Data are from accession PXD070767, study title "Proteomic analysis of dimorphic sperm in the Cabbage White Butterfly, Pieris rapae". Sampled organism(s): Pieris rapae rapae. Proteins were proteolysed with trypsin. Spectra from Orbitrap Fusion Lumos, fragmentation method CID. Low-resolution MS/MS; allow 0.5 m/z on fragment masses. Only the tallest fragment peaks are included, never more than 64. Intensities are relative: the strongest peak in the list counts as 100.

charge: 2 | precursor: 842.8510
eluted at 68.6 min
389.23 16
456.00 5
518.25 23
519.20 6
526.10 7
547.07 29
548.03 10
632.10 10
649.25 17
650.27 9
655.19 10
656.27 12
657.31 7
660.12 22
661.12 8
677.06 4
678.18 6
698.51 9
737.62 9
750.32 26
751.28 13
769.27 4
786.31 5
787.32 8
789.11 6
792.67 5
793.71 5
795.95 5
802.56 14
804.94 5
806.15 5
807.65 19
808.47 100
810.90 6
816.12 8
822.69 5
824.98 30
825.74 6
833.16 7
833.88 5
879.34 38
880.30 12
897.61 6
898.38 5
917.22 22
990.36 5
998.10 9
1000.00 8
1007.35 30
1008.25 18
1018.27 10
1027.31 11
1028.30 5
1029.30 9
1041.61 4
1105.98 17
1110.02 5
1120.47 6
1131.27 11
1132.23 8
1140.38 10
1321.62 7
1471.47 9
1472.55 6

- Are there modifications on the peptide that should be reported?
  Yes, this peptide has carbamidomethylation on C2 and carbamidomethylation on C3.

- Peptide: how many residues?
  Residues: 13.

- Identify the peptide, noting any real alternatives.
  EC[+57.0215]C[+57.0215]DLQETMETLR [firm]

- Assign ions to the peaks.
  879.34 y7, 1007.35 y8, 547.07 b4-H2O, 750.32 y6, 518.25 y4, 917.22 b7-H2O, 660.12 b5-H2O, 1008.25 y8 iso1, 649.25 y5, 389.23 y3, 751.28 y6 iso1, 880.30 y7 iso1, 1018.27 b8-H2O, 548.03 b4-H2O iso1, 650.27 y5 iso1, 698.51 y11++, 661.12 b5-H2O iso1, 519.20 y4 iso1, 678.18 b5, 789.11 b6-NH3, 1120.47 y9, 990.36 y8-NH3, 833.88 precursor-H2O++, 769.27 y12-H2O++

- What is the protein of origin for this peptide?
  Tektin (PIBRA_LOCUS5726, A0A9P0TFG6, Pieris brassicae), residues 370 to 382 (shared; other genes: 1).

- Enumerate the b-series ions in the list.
  b5.

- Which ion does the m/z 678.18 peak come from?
  Ion: b5. m/z: 678.18. Corresponds to the first 5 residues (ECCDL), charge 1+.